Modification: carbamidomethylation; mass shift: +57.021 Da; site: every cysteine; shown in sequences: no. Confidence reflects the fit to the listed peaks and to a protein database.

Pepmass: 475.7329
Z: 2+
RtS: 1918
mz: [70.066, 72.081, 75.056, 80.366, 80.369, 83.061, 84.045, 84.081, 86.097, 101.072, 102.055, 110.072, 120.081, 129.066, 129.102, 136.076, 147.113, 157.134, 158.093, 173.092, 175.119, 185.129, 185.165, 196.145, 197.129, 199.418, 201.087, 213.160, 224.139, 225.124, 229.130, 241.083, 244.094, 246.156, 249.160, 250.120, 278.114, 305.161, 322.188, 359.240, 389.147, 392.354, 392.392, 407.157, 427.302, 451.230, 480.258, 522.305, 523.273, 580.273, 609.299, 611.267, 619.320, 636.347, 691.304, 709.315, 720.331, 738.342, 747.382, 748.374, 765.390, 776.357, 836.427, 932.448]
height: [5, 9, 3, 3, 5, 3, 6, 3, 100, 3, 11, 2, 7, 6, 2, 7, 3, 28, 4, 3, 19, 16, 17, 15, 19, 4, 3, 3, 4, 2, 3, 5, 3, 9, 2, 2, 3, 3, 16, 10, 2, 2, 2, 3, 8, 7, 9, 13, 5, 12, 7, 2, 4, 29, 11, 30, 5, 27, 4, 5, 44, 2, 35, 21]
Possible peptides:
1. QIEEEFR (99%)
Modifications: none; Chemical formula: C41H63N11O15; Calculated monoisotopic mass: 949.4505 Da; Source protein: Galactoside ABC transporter permease (mglC, A0A0B7GQ93)
Explained peaks: immonium E-H2O (84.045); immonium L/I (86.097); a1 (101.072); immonium E (102.055); immonium F (120.081); y1-NH3 (158.093); y1 (175.119); b2-H2O (224.139); b2-NH3 (225.124); y2-NH3 (305.161); y2 (322.188); y3 (451.230); y4 (580.273); b5-H2O (611.267); y5-H2O (691.304); y5 (709.315)
Probably mixed in: LAENYIAR, 2+, precursor 475.26. Ions: b2 (185.129); y2 (246.156); y3 (359.240); y4 (522.305); y5 (636.347); y6 (765.390); y7 (836.427)

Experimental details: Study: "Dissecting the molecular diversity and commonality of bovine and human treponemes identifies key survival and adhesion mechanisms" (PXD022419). The sample: organism: Treponema phagedenis; material: cell pellet. Enzyme used for proteolysis: trypsin. Spectra were acquired on Q Exactive.